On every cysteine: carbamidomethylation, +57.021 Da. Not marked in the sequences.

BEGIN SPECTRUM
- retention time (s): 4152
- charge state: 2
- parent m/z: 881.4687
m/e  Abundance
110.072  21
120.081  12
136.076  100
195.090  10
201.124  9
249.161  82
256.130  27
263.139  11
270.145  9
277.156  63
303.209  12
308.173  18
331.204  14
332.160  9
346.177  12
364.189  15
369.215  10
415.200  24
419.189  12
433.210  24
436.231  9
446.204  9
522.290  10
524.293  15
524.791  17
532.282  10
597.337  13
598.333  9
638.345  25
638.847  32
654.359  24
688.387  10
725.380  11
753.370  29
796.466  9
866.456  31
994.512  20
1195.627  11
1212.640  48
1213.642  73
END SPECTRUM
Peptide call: YLSSVPSNFIGHLQSL
Confidence: strong, 90%
Lower-ranked matches: none
PTMs: none
Molecular formula: C81H124N20O24
Backbone bonds with an ion: 5 of 15
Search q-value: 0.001
Precursor neutral mass: 1760.923 Da
Ions assigned: 136.08 imm(Y) | 249.16 a2 | 277.16 b2 | 1212.64 y11 | 433.21 b4-18 | 654.36 y6 | 110.07 imm(H) | 308.17 internal-IGH | 364.19 b3 | 597.34 y5 | 120.08 imm(F) | 346.18 b3-18 | 195.09 internal-GH | 532.28 b5-18 | 436.23 internal-GHLQ | 446.20 internal-PSNF | 201.12 y2-18

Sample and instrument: The study's record names Mus musculus and Rattus norvegicus. Enzyme: trypsin. Fragmentation mode: HCD.